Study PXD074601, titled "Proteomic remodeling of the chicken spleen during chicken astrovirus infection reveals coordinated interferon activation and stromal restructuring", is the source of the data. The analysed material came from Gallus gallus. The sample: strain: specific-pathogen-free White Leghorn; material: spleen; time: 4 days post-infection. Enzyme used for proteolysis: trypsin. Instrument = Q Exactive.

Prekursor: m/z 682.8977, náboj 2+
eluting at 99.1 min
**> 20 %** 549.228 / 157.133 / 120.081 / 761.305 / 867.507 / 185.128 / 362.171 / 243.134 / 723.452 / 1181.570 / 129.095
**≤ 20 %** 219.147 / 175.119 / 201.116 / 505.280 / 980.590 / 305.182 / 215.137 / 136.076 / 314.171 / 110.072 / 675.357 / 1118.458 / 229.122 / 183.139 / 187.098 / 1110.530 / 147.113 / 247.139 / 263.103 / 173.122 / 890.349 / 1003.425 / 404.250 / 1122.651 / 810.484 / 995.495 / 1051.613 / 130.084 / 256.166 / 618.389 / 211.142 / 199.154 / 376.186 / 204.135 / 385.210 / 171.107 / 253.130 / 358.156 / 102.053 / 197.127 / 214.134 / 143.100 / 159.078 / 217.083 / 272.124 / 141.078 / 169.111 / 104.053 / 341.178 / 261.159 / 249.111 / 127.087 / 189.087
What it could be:
  LEAALGSPLGPIAR | near certain
PTMs: none | Chemical formula: C61H105N17O18 | Error: -1.1 ppm | Matched intensity: 19% | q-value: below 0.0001 | Species: Gallus gallus | Neutral mass: 1363.781 Da | Stretches of unproven order: L1-E2, P8-A13
Marked peaks: 175.119: y1; 215.137: a2; 243.134: b2; 272.124: internal EAA; 314.171: b3; 385.210: b4; 723.452: y7; 810.484: y8; 867.507: y9; 980.590: y10
Likely co-fragmented peptide: ALADDDFLTVTGK, 2+, precursor 683.35. Ions: 147.113: y1; 185.128: b2; 204.135: y2; 256.166: b3; 305.182: y3; 404.250: y4; 1110.530: y10; 1181.570: y11